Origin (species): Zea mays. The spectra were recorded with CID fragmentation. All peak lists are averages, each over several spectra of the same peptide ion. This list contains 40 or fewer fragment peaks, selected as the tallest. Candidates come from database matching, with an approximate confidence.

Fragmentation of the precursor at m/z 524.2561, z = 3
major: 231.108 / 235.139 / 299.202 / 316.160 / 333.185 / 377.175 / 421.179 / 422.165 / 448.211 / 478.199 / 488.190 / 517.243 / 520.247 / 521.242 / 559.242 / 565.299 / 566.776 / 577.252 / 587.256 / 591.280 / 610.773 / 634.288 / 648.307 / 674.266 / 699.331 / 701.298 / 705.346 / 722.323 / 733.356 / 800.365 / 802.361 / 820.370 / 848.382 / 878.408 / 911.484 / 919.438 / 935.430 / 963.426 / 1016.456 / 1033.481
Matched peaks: y6+ = 820.37 | y2+ = 333.19 | y8+ = 1033.48 | y9++ = 566.78 | b5-H2O+ = 634.29 | y5+ = 705.35 | y8++ = 517.24 | y10++ = 648.31 | y4+ = 577.25 | y7+ = 919.44 | b10-H2O++ = 610.77 | b3-H2O+ = 421.18 | b4-H2O+ = 520.25 | int DKED = 488.19 | b7-H2O+ = 848.38 | y3+ = 448.21 | b3-NH3+ = 422.17 | y4-H2O+ = 559.24 | y6-H2O+ = 802.36 | b6-H2O+ = 733.36 | int YVN = 377.18 | y8-NH3+ = 1016.46 | b4-H2O+ 13C = 521.24 | y2-NH3+ = 316.16
Putative peptide: QFYVNVDKEDWK (0.99)
PTMs: none | Monoisotopic mass: 1569.7464 Da | Intensity explained: 62% | Bonds covered: 9 of 11 | Stretches of unproven order: Q1-F2, W11-K12